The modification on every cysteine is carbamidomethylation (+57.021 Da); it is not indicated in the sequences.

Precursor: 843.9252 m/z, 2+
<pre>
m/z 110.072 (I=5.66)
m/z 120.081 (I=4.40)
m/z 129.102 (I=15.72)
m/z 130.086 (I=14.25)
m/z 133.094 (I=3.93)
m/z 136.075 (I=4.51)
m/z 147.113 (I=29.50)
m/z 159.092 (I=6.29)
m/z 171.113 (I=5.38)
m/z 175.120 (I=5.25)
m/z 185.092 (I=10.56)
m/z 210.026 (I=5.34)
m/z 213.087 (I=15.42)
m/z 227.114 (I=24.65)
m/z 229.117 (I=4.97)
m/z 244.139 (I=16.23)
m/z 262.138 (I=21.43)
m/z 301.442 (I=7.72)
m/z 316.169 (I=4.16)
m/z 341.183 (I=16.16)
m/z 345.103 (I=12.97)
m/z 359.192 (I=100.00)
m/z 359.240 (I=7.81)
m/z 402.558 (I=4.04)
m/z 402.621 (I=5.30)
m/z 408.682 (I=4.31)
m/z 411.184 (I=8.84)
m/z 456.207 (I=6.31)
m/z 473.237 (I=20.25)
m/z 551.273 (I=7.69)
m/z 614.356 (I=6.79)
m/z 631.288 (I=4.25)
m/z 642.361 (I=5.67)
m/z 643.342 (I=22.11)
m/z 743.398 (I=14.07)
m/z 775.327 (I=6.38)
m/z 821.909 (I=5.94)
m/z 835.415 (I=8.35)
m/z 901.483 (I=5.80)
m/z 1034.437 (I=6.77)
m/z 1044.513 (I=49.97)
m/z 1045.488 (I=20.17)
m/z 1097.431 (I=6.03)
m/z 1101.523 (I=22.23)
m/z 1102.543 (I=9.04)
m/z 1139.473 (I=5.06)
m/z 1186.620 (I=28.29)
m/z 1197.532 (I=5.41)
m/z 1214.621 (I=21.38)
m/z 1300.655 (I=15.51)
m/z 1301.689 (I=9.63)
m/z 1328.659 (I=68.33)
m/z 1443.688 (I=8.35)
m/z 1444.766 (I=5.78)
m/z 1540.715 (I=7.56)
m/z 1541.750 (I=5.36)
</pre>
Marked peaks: y1 (147.113); y2 (262.138); y3 (359.192); y4 (473.237); y6 (643.342); y9 (1045.488); y13 (1443.688); b2 (244.139); b6 (642.361); b7 (743.398); b9 (1044.513); b10 (1101.523); b10++ (551.273); b11 (1214.621); b12 (1328.659); b14 (1540.715); y1-H2O (129.102); y1-NH3 (130.086); y3-H2O (341.183); y4-NH3 (456.207); b2-NH3 (227.114); a11 (1186.620); a12 (1300.655); parent-NH3++ (835.415); int. GL (171.113); int. PD-CO (185.092); int. PD (213.087); imm(W) (159.092)
Best hit: SRPTSITWDGLNPDK
Posterior probability: 99%
Molecular formula: C73H115N21O25
Precursor mass error: -0.9 ppm
Share of listed intensity explained: 78%
Backbone bonds with an ion: 9 of 14
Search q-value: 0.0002
Protein's organism: Sus scrofa
Stretches of unproven order: S1-R2, P3-I6, W8-D9

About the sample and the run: Biological source: Sus scrofa domesticus. The peptides come from proteins digested with trypsin. Spectra were recorded on Q Exactive HF using HCD fragmentation.